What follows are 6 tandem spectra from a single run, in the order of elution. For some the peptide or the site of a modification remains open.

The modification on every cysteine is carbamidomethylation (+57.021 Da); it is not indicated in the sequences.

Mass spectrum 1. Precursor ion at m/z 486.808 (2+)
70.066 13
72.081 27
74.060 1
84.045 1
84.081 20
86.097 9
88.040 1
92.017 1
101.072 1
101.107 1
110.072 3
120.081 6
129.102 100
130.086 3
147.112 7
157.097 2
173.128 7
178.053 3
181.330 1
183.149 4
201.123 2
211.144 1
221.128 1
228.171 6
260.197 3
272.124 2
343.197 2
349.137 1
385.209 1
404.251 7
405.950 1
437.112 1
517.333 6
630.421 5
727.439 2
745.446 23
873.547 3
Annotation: 129.102 is y1-H2O | 72.081 is immonium V | 745.446 is y7 | 84.081 is immonium K-NH3 | 86.097 is immonium L/I | 404.251 is y4 | 147.112 is y1 | 517.333 is y5 | 228.171 is b2 | 630.421 is y6 | 873.547 is y8 | 260.197 is y2 | 130.086 is y1-NH3 | 343.197 is b3 | 727.439 is y7-H2O | 211.144 is b2-NH3 | 88.040 is immonium D | 101.107 is immonium K
Candidate sequences:
- VKDLLGSLK 0.99

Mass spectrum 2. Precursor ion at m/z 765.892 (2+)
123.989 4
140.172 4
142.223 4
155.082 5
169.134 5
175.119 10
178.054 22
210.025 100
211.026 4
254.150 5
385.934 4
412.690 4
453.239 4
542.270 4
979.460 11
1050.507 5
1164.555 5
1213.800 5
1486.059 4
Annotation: 979.460 is y8 | 175.119 is y1 | 254.150 is b3 | 169.134 is a2 | 1164.555 is y10 | 1050.507 is y9
Candidate sequences:
- VPGINAPFKGEMDR 0.90

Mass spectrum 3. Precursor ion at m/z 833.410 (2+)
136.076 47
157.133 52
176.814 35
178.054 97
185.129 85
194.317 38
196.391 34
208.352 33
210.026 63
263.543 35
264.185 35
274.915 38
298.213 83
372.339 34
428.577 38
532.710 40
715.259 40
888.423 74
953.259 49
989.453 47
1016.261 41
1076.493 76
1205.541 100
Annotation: 1205.541 is y12 | 185.129 is b2 | 298.213 is b3 | 1076.493 is y11 | 888.423 is y9 | 157.133 is a2 | 989.453 is y10 | 136.076 is immonium Y
Candidate sequences:
- IALYESTGDVDAAGQR 0.90

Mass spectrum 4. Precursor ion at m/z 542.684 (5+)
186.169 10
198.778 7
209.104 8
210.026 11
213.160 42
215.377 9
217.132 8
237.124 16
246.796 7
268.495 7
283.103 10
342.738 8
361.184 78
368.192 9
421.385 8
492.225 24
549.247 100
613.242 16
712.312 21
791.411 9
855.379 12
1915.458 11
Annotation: 549.247 is y5 | 361.184 is y3 | 213.160 is b2 | 492.225 is y4 | 712.312 is y6
Candidate sequences:
- IVEGSRLPFGGKRPPFGTTYGMGER 0.60

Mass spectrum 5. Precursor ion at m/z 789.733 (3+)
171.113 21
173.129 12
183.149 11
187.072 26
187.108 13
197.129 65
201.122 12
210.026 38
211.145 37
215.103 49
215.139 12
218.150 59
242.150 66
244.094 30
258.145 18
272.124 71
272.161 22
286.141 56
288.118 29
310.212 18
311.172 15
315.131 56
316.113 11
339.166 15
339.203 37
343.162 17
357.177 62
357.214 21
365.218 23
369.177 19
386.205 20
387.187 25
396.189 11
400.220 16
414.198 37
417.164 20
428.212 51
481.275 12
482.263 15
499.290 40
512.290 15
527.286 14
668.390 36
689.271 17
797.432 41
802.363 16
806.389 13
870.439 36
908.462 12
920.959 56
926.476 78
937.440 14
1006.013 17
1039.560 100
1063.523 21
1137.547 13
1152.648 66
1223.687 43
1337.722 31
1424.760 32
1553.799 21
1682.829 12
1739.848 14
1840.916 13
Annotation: 1039.560 is y8 | 926.476 is y7 | 272.124 is internal VDG | 242.150 is b3 | 1152.648 is y9 | 197.129 is internal IT-H2O | 357.177 is b4 | 218.150 is y2 | 286.141 is internal AVD | 920.959 is y16^2+ | 215.103 is internal VD | 1223.687 is y10 | 797.432 is y6 | 499.290 is a6 | 414.198 is b5 | 668.390 is y5 | 870.439 is y15^2+ | 1424.760 is y12 | 1337.722 is y11 | 288.118 is internal TGE | 187.072 is internal GE | 387.187 is internal DGIT | 365.218 is y3 | 272.161 is internal GIT | 171.113 is internal AV | 1063.523 is y19^2+ | 1553.799 is y13 | 417.164 is internal TGEE | 386.205 is a5 | 1006.013 is y18^2+ | 343.162 is internal AVDG | 339.166 is b4-H2O | 512.290 is y4 | 527.286 is b6 | 1739.848 is y15 | 187.108 is internal VD-CO | 1840.916 is y16 | 215.139 is internal IT | 908.462 is y7-H2O | 1682.829 is y14 | 201.122 is y2-NH3 | 396.189 is b5-H2O | 316.113 is internal GEE
Candidate sequences:
- AAVDGITGEESNALLEERFFAK 0.99

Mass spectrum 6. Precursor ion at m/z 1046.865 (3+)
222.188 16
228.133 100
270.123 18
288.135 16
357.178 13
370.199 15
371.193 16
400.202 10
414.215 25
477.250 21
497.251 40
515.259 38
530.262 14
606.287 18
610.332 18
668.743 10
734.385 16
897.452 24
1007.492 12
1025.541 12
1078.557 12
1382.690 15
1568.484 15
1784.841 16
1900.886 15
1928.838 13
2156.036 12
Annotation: 228.133 is b2 | 497.251 is b4-H2O | 515.259 is b4 | 414.215 is b3 | 897.452 is y7 | 477.250 is y4 | 610.332 is b5-H2O | 270.123 is internal WT-H2O | 606.287 is y5 | 734.385 is y6 | 288.135 is internal WT | 1784.841 is y15 | 371.193 is internal IEQ | 1382.690 is y11 | 530.262 is internal WTIE | 357.178 is internal EQV | 1025.541 is y8
Candidate sequences:
- NIWTIEQVAALDSDTVDELKYKEGCLK 0.90

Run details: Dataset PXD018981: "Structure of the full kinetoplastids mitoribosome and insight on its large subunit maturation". Species listed for the study: Leishmania tarentolae and Trypanosoma cruzi cruzi. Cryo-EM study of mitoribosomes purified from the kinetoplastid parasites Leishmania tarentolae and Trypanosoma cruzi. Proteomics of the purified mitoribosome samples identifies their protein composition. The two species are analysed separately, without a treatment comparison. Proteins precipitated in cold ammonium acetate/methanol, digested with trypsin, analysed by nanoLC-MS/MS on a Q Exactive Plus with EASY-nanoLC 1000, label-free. Protease: trypsin.